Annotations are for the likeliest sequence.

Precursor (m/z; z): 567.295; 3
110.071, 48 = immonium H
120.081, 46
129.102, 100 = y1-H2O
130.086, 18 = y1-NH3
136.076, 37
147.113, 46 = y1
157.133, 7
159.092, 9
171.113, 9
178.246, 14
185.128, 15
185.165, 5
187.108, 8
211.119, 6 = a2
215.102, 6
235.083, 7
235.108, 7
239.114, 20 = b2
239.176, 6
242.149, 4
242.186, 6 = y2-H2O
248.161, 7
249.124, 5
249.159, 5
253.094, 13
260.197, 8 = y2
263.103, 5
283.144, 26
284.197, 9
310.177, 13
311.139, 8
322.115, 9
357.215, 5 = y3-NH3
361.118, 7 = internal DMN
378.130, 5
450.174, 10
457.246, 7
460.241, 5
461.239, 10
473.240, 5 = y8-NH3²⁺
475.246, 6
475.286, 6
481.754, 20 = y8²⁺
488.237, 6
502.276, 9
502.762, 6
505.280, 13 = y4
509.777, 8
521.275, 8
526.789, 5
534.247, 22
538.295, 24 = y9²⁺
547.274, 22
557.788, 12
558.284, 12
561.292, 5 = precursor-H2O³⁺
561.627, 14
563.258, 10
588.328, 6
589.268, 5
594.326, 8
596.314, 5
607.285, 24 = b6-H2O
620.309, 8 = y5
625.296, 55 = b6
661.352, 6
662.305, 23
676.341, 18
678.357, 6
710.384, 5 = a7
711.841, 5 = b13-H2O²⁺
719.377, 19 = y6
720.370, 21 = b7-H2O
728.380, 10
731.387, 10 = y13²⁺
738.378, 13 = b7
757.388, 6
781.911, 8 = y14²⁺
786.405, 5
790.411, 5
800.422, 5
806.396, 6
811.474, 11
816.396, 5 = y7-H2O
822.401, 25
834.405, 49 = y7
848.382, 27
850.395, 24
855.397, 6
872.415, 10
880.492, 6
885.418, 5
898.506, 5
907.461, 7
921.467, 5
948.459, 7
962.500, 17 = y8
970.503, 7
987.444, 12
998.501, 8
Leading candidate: HTGTLN[+0.9840]IKDVDMNIK, firm
Monoisotopic mass: 1698.8611 Da | Residues whose order the peaks leave open: G3-N6, M12-N13

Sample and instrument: Taxonomy: Prevotella intermedia ATCC 25611 = DSM 20706. Conditions of this sample: strain: ATCC 25611. Protease used: trypsin. MS instrument: Orbitrap Fusion Lumos.